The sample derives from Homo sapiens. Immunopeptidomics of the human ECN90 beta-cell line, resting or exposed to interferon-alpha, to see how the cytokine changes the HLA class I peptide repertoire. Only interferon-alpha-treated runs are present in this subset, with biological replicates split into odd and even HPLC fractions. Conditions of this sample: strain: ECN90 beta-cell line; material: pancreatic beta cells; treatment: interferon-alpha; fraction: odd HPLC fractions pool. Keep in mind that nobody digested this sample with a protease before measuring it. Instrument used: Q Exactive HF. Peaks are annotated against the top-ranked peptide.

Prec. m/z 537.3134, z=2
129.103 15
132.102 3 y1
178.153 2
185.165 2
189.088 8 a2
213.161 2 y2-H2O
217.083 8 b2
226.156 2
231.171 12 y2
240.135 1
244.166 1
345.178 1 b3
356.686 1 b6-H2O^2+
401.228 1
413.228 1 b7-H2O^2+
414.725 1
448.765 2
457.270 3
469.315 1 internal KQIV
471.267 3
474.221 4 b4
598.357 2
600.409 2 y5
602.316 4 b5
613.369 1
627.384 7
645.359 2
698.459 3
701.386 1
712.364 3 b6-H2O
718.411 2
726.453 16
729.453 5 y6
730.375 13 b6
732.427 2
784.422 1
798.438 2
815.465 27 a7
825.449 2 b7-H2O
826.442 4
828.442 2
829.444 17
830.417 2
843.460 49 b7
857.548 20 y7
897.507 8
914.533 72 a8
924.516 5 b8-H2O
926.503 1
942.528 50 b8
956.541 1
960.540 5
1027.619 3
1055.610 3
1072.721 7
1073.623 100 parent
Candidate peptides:
* SEKEKQIVL (confidence 99%)
Modified residues: none
Precursor error: -0.5 ppm
Intensity explained: 76%
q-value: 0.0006
Species: Homo sapiens
Residues whose order the peaks leave open: S1-E2